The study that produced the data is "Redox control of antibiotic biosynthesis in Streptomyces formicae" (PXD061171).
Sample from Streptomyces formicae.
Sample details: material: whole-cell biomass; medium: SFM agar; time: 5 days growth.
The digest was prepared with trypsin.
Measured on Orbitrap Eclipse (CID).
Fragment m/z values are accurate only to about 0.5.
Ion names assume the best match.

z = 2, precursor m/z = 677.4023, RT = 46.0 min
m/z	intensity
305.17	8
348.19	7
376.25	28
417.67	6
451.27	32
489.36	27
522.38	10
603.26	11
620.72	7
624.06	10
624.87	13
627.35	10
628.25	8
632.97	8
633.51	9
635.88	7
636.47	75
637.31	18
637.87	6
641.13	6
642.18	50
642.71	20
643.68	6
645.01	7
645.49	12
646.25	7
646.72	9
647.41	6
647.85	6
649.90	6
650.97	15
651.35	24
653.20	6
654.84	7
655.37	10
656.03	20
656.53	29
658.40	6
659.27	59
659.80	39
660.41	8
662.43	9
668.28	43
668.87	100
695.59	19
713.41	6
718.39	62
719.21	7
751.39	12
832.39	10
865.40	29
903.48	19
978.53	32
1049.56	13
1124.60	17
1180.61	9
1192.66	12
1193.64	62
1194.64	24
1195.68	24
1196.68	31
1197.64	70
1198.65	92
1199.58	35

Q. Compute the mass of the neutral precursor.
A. 1352.790 Da. Working: subtract the proton mass 1.00728 from the m/z, then multiply by 2.

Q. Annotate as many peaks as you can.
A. 348.19 [a_1]; 376.25 [b_1]; 451.27 [y_1]; 489.36 [b_2]; 522.38 [y_2]; 603.26 [b_3]; 636.47 [y_3]; 637.31 [y_3 13C]; 668.87 [precursor-H2O²⁺]; 718.39 [b_4]; 719.21 [b_4 13C]; 751.39 [y_4]; 832.39 [b_5]; 865.40 [y_5]; 903.48 [b_6]; 978.53 [y_6]

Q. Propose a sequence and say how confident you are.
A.
* [TMTpro]-AINDNAK[TMTpro] | 99%

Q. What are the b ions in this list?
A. b1, b2, b3, b4, b5 and b6.

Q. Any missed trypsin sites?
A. No site was missed.